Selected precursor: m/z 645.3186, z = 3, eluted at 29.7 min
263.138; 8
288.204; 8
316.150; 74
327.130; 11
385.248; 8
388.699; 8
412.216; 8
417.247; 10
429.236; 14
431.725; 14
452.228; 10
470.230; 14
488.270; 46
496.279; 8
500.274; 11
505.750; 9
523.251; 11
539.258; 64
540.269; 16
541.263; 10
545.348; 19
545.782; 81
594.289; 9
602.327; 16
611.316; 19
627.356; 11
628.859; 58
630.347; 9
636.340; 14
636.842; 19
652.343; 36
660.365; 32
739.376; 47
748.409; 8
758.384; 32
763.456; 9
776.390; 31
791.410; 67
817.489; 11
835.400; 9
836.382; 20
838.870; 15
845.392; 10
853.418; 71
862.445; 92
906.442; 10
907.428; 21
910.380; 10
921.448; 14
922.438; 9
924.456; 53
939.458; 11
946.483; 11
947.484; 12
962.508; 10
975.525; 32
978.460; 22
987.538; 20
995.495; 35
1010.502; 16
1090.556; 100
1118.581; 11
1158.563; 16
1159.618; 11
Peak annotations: 327.130 is b4-NH3, 452.228 is y3, 539.258 is y4, 541.263 is b6-NH3, 611.316 is b7-H2O, 652.343 is y5, 739.376 is y6, 758.384 is b8-H2O, 776.390 is b8, 835.400 is y7-H2O, 853.418 is y7, 906.442 is y8-H2O, 907.428 is y8-NH3, 921.448 is b9-H2O, 922.438 is b9-NH3, 924.456 is y8, 939.458 is b9, 978.460 is y9-NH3, 995.495 is y9, 1010.502 is b10, 1158.563 is y10
Call: QGTGLTAFYAANSLSNYR - 90%
Elemental formula: C85H128N24O28 | Monoisotopic mass: 1932.9330 Da | Bonds covered: 8 of 17 | Protein's organism: Myxococcus xanthus | Neutral mass: 1932.934 Da

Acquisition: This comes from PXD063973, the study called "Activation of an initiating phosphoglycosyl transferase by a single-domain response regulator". Sample from Myxococcus xanthus DK 1622. The sample: strain: DK1622 background; material: cells. Proteins were proteolysed with trypsin. Mass spectrometer Orbitrap Exploris 480, fragmentation HCD.